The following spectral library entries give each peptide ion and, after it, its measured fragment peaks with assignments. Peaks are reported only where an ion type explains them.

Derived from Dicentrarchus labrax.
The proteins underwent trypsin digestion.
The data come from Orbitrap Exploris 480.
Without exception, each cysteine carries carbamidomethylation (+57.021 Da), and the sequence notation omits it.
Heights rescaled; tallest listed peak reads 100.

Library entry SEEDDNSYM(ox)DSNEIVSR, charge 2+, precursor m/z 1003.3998
Mz 175.119 Int 32 (y1)
Mz 189.087 Int 39 (a2)
Mz 217.081 Int 59 (b2)
Mz 262.151 Int 100 (y2)
Mz 346.124 Int 15 (b3)
Mz 360.103 Int 16 (internal-EDD)
Mz 361.219 Int 89 (y3)
Mz 461.149 Int 10 (b4)
Mz 474.302 Int 40 (y4)
Mz 558.166 Int 11 (b5-H2O)
Mz 576.176 Int 15 (b5)
Mz 603.344 Int 15 (y5)
Mz 717.388 Int 23 (y6)
Mz 777.258 Int 13 (b7)
Mz 804.421 Int 52 (y7)
Mz 919.447 Int 71 (y8)
Mz 1066.486 Int 62 (y9)
Mz 1165.546 Int 44 (y10-CH4SO)
Mz 1229.552 Int 60 (y10)
Mz 1316.583 Int 48 (y11)
Mz 1366.629 Int 11 (y12-CH4SO)
Mz 1430.634 Int 24 (y12)
Mz 1545.643 Int 12 (y13)
Mz 1660.690 Int 13 (y14)
Match confidence: high

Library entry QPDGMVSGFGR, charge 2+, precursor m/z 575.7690
Mz 120.081 Int 19 (Imm-F)
Mz 158.092 Int 5 (y1-NH3)
Mz 175.119 Int 20 (y1)
Mz 208.108 Int 16 (b2-H2O)
Mz 209.091 Int 12 (b2-NH3)
Mz 232.140 Int 5 (y2)
Mz 323.135 Int 5 (b3-H2O)
Mz 324.119 Int 8 (b3-NH3)
Mz 381.140 Int 50 (b4-NH3)
Mz 436.233 Int 5 (y4)
Mz 512.176 Int 8 (b5-NH3)
Mz 523.262 Int 48 (y5)
Mz 566.764 Int 100 (precursor-H2O²⁺)
Mz 622.330 Int 42 (y6)
Mz 753.370 Int 5 (y7)
Mz 810.400 Int 13 (y8)
Mz 925.419 Int 21 (y9)
Match confidence: high

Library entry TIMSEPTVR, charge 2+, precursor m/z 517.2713
Mz 173.129 Int 2 (internal-TV-CO)
Mz 175.119 Int 13 (y1)
Mz 187.144 Int 100 (a2)
Mz 191.083 Int 3 (internal-MS-CO)
Mz 197.129 Int 2 (b2-H2O)
Mz 201.123 Int 2 (internal-TV)
Mz 215.139 Int 25 (b2)
Mz 219.080 Int 2 (internal-MS)
Mz 455.261 Int 4 (y4-NH3)
Mz 472.288 Int 22 (y4)
Mz 601.333 Int 6 (y5)
Mz 688.362 Int 29 (y6)
Mz 801.396 Int 3 (y7-H2O)
Mz 802.376 Int 2 (y7-NH3)
Mz 819.403 Int 72 (y7)
Match confidence: high